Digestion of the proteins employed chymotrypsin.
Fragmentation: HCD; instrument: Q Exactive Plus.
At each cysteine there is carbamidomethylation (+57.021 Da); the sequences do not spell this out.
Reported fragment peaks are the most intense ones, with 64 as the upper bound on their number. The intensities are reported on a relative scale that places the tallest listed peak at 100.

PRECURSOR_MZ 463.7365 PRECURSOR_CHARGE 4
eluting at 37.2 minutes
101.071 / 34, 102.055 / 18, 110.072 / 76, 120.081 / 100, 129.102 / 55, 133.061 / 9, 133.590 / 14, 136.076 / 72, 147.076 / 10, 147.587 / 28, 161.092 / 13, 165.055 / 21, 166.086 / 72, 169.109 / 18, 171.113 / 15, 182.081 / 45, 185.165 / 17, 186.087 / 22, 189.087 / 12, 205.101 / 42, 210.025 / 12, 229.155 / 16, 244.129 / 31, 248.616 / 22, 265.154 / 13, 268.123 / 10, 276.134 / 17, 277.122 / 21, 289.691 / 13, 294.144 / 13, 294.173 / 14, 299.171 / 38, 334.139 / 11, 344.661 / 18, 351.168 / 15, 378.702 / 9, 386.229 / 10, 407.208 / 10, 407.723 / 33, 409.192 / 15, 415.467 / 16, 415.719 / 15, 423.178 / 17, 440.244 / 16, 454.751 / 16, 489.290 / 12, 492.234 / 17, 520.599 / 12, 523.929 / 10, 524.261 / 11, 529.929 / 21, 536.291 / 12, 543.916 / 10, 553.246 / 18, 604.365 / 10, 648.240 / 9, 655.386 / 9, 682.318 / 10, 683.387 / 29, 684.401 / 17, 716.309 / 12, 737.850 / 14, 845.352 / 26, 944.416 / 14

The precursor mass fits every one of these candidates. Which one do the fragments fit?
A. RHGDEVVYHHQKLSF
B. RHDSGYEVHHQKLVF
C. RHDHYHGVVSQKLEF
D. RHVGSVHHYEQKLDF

RHDSGYEVHHQKLVF, listed as B. The number of matched b and y ions is 2 for A, 17 for B, 4 for C and 2 for D.

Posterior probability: 0.99
Peak identities: {"y1": 166.09, "y2": 265.15, "y6^2+": 386.23, "y7^2+": 454.75, "b2^2+": 147.59, "b3": 409.19, "b3^2+": 205.10, "b4^2+": 248.62, "b5": 553.25, "b5^2+": 277.12, "b6": 716.31, "b7": 845.35, "b7^2+": 423.18, "b8": 944.42, "b12^2+": 737.85, "b12^3+": 492.23, "b13^3+": 529.93, "b5-H2O^2+": 268.12, "immonium Q": 101.07, "immonium E": 102.06, "immonium H": 110.07, "immonium F": 120.08, "immonium Y": 136.08}